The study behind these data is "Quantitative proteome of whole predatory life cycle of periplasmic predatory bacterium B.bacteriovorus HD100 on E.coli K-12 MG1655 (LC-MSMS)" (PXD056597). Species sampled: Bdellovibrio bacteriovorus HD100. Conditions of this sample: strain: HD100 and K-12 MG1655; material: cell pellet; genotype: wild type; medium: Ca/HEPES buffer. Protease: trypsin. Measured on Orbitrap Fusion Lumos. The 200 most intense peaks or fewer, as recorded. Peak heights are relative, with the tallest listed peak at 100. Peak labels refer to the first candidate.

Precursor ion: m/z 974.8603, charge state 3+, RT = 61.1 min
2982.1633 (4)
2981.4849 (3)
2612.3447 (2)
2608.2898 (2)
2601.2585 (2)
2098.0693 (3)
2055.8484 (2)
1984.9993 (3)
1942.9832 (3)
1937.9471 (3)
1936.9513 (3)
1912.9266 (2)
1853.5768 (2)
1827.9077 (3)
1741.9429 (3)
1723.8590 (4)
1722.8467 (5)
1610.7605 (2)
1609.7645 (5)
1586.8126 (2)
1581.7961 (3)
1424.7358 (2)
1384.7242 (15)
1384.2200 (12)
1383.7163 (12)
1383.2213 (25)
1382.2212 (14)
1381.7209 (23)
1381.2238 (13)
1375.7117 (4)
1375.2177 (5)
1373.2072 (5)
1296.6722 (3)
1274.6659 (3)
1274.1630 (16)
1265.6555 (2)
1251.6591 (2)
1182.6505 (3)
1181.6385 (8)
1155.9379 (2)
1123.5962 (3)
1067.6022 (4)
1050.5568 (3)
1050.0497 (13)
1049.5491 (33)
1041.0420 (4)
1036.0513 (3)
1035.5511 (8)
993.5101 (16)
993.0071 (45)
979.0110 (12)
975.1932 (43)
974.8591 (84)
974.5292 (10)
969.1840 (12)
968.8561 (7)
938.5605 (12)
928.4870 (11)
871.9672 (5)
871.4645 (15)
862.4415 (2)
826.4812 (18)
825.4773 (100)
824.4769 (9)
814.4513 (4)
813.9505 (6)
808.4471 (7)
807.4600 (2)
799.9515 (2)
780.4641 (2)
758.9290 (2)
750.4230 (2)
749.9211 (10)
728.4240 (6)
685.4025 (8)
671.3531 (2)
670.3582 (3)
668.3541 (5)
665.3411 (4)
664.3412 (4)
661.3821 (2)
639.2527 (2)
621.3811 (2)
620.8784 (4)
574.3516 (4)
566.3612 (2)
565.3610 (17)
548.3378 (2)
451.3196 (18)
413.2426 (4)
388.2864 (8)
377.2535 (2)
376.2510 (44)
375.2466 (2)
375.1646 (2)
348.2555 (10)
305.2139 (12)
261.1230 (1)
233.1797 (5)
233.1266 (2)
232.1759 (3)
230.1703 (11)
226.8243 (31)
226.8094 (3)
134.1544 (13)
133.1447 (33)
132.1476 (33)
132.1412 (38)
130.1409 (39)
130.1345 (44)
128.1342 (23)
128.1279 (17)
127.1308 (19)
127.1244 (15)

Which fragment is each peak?
y1 +K(tmtpro) 451.3196, y2 +N 565.3610, y3 +Y 728.4240, y4 +P 825.4773, y4++ 413.2426, y5 +L 938.5605, y6 +E 1067.6022, y7 +N 1181.6385, y8 +D 1296.6722, y9 +Q 1424.7358, y16++ 1274.1630, b1 +(tmtpro)-A 376.2510, b3 +PT 574.3516, b4 +S 661.3821, b5 +F 808.4471, b6++ +K(tmtpro) 620.8784, b7++ +E 685.4025, b8++ +E 749.9211, b9++ +Q 813.9505, b10++ +D 871.4645, b11++ +N 928.4870, b12 +E 1984.9993, b12++ 993.0071, b13++ +L 1049.5491, y2-NH3 548.3378, y16-NH3++ 1265.6555, b13-NH3++ 1041.0420, a1 348.2555, precursor-H2O+++ 968.8561, precursor+++ 974.8591, int. PY-CO 233.1266, int. PY 261.1230, int. PYN 375.1646, tag ion 305.2139, reporter ion 127.1244, reporter ion 127.1308, reporter ion 128.1279, reporter ion 128.1342, reporter ion 130.1345, reporter ion 130.1409, reporter ion 132.1412, reporter ion 132.1476, reporter ion 133.1447, reporter ion 134.1544, b1 isotope 377.2535, y2 isotope 566.3612, b6++ isotope 621.3811, b8++ isotope 750.4230, b9++ isotope 814.4513, y4 isotope 826.4812, b10++ isotope 871.9672, precursor-H2O+++ isotope 969.1840, precursor+++ isotope 975.1932, b12++ isotope 993.5101, b13++ isotope 1050.0497, b13++ 2nd isotope 1050.5568, y7 isotope 1182.6505, y16++ isotope 1274.6659

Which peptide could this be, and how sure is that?
(tmtpro)-APTSFK(tmtpro)EEQDNELPYNK(tmtpro), 0.99